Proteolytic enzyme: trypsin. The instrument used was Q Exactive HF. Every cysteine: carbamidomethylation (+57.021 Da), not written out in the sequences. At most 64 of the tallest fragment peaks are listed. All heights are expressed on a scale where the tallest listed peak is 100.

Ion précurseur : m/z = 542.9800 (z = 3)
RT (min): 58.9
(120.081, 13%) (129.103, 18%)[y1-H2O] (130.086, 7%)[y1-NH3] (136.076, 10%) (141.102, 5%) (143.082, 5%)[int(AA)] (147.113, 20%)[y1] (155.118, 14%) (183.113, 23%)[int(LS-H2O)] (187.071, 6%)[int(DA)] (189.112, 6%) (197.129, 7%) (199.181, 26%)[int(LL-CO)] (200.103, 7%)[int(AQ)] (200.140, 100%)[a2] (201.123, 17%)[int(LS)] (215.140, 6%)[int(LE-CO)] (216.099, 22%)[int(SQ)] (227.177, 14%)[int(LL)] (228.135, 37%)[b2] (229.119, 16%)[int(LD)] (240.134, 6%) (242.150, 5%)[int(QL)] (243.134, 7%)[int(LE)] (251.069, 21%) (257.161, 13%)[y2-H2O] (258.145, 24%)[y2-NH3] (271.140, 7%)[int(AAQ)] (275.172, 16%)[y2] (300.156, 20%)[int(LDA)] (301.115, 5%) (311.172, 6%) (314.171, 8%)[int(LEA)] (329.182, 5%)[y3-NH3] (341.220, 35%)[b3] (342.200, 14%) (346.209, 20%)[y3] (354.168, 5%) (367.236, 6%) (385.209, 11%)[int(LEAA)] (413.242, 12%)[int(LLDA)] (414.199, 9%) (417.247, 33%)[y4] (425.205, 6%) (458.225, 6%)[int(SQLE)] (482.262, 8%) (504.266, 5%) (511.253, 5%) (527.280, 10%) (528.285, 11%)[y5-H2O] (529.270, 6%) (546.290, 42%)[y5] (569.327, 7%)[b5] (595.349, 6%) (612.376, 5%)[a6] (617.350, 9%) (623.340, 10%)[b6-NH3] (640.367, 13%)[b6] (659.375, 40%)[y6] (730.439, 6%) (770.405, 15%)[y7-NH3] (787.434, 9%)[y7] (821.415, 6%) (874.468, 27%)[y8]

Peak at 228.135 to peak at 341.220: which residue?
With a residue mass of 113.084, leucine or isoleucine (L/I) matches the gap of 113.085.

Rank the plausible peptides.
NLLLDALSQLEAAQK
Posterior probability: 0.99
Could also be: -

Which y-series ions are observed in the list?
y1, y2, y3, y4, y5, y6, y7 and y8.